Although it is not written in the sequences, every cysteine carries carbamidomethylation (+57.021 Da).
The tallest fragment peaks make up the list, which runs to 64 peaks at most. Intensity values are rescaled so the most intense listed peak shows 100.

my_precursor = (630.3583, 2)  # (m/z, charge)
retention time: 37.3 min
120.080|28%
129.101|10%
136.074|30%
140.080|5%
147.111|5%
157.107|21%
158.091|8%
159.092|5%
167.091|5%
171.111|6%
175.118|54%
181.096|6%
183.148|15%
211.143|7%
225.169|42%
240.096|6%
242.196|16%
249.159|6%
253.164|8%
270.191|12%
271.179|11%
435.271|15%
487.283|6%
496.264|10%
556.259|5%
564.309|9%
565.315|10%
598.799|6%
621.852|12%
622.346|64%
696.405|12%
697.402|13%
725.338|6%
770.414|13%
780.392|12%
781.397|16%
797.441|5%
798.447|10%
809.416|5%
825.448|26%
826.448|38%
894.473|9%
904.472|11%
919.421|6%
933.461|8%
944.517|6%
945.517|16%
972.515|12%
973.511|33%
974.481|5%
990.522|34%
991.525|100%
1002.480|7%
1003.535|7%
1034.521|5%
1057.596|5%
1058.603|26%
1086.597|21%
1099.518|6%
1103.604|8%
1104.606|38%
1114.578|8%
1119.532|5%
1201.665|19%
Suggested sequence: RIPLSEEFLR
How sure: near certain
Calculated mass: 1258.7034 Da | Error: -1.1 ppm | Bond coverage: 7 of 9 | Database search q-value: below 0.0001
Assigned peaks:
* 175.12 = y1
* 435.27 = y3
* 564.31 = y4
* 780.39 = y6
* 990.52 = y8
* 1103.60 = y9
* 270.19 = b2
* 696.41 = b6
* 825.45 = b7
* 972.52 = b8
* 157.11 = y1-H2O
* 158.09 = y1-NH3
* 271.18 = y2-NH3
* 973.51 = y8-NH3
* 1086.60 = y9-NH3
* 253.16 = b2-NH3
* 242.20 = a2
* 944.52 = a8
* 621.85 = precursor-NH3²⁺
* 556.26 = int. PLSEE
* 120.08 = Imm-F

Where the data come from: The origin of the sample is Mus musculus. Cleavage enzyme: trypsin. Note that the data were acquired on Orbitrap Fusion Lumos with HCD fragmentation.